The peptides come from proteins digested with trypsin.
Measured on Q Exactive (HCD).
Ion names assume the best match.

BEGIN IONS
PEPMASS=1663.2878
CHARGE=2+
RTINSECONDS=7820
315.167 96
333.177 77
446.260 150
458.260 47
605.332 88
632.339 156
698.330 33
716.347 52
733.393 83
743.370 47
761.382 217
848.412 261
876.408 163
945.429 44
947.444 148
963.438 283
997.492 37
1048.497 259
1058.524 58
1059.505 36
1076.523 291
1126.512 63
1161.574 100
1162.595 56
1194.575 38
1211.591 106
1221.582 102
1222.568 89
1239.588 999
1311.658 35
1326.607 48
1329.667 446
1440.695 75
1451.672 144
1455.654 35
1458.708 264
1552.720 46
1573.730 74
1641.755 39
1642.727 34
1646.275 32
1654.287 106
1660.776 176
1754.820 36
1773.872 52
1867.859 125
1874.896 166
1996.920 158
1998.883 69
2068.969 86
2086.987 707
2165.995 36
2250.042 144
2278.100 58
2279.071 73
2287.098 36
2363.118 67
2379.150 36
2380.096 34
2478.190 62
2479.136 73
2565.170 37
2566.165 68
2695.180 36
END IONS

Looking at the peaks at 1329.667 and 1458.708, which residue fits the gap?
A difference of 129.041 is observed; it matches glutamate (E), residue mass 129.043.

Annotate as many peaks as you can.
333.177 (y3 +EGK) | 446.260 (y4 +L) | 632.339 (y5 +W) | 761.382 (y6 +E) | 876.408 (y7 +D) | 947.444 (y8 +A) | 1048.497 (y9 +T) | 1161.574 (y10 +L) | 1329.667 (y12 +PA) | 1458.708 (y13 +E) | 1573.730 (y14 +D) | 1660.776 (y15 +S) | 1773.872 (y16 +L) | 1874.896 (y17 +T) | 2086.987 (y19 +PD) | 2250.042 (y20 +Y) | 2363.118 (y21 +L) | 2478.190 (y22 +D) | 458.260 (b4) | 605.332 (b5 +F) | 733.393 (b6 +Q) | 848.412 (b7 +D) | 963.438 (b8 +D) | 1076.523 (b9 +L) | 1239.588 (b10 +Y) | 1451.672 (b12 +PD) | 1552.720 (b13 +T) | 1867.859 (b16 +LSD) | 1996.920 (b17 +E) | 2278.100 (b20 +PAL) | 2379.150 (b21 +T) | 2565.170 (b23 +AD) | 315.167 (y3-18) | 743.370 (y6-18) | 1311.658 (y12-18) | 1440.695 (y13-18) | 2068.969 (y19-18) | 945.429 (b8-18) | 1058.524 (b9-18) | 1059.505 (b9-17) | 1221.582 (b10-18) | 1222.568 (b10-17) | 1211.591 (a10) | 1654.287 (precursor-18^2) | 2566.165 (b23 iso1)

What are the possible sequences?
KSELFQDDLYPDTLSDEPALTADEWLEGK - firm, 99%

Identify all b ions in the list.
b4, b5, b6, b7, b8, b9, b10, b12, b13, b16, b17, b20, b21 and b23.

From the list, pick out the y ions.
y3, y4, y5, y6, y7, y8, y9, y10, y12, y13, y14, y15, y16, y17, y19, y20, y21 and y22.

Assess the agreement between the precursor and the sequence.
Theoretical m/z 1663.2854; mass error +1.5 ppm.